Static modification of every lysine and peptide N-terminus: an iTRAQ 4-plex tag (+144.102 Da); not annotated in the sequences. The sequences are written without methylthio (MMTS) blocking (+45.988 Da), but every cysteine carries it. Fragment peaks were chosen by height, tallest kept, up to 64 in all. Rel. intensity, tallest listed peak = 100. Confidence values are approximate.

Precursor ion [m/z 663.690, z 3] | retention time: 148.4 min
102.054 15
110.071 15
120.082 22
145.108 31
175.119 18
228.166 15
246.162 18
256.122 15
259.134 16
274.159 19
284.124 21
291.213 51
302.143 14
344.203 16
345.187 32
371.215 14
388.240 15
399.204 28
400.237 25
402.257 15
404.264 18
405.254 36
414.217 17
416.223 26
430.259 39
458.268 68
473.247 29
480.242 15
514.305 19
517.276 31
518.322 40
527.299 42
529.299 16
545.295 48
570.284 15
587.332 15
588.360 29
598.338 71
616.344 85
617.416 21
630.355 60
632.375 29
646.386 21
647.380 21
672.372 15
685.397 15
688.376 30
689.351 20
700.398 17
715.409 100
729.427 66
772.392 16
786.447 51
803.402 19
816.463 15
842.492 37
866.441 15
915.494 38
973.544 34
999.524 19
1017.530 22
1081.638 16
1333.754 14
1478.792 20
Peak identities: imm(E) 102.054; intact tag 145.108; y1 175.119; a1 246.162; y3-NH3 302.143; b2 345.187; y4-NH3 399.204; y4 416.223; b3 458.268; y5 517.276; b4-H2O 527.299; y10-NH3(2+) 529.299; b4 545.295; b5-H2O 598.338; b5 616.344; y6 630.355; b6 715.409; y7 729.427; b7 786.447; b8 915.494; y9 973.544
Sequence: EALSAVAETMIVLTPSGR
Match confidence: 99%
Not ruled out: none close
Monoisotopic mass: 1988.0734 Da
Share of listed intensity explained: 50%
Bond coverage: 13 of 17
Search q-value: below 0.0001
Order not shown by the fragments: E1-A2, M10-I11, P15-G17

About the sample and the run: The sample was obtained from Acidithiobacillus ferrooxidans ATCC 53993. Sample details: strain: ATCC 53993; material: cells; itraq mix: control (114), adapted to 100 mM CdSO4 (115), 60 min shock in 75 mM CdSO4 (116). Protease for the digest: trypsin. Data acquired on TripleTOF 5600.